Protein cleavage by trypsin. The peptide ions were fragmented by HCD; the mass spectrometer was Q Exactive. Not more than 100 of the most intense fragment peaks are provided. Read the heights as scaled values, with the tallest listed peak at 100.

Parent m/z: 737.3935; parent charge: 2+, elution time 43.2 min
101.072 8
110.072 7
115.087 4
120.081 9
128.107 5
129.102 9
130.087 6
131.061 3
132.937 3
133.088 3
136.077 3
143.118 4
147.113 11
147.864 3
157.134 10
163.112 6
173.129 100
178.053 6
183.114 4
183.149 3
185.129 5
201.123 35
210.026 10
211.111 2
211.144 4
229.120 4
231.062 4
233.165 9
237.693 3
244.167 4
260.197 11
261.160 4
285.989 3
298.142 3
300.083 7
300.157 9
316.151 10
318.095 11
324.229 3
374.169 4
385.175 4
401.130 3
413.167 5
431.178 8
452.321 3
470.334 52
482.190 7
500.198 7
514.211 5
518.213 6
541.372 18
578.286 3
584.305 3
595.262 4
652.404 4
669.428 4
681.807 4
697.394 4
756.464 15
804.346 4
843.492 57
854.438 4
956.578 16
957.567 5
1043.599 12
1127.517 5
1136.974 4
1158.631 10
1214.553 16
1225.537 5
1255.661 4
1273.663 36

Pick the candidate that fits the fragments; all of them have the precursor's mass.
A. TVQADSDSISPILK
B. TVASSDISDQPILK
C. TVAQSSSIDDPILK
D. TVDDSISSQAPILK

Pick D, TVDDSISSQAPILK. Ion matches (b and y): 6 for A, 5 for B, 5 for C and 15 for D.

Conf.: very strong
Peak annotations: y1 at 147.113; y2 at 260.197; y4 at 470.334; y5 at 541.372; y6 at 669.428; y7 at 756.464; y8 at 843.492; y9 at 956.578; y10 at 1043.599; y11 at 1158.631; y12 at 1273.663; b2 at 201.123; b3 at 316.151; b4 at 431.178; b5 at 518.213; y1-H2O at 129.102; y1-NH3 at 130.087; y4-H2O at 452.321; y6-NH3 at 652.404; y12-H2O at 1255.661; b2-H2O at 183.114; b3-H2O at 298.142; b4-H2O at 413.167; b5-H2O at 500.198; a2 at 173.129; PI-CO internal at 183.149; PI internal at 211.144; DD internal at 231.062; DDS-H2O internal at 300.083; DDS internal at 318.095; PIL internal at 324.229; SSQA internal at 374.169; imm(Q) at 101.072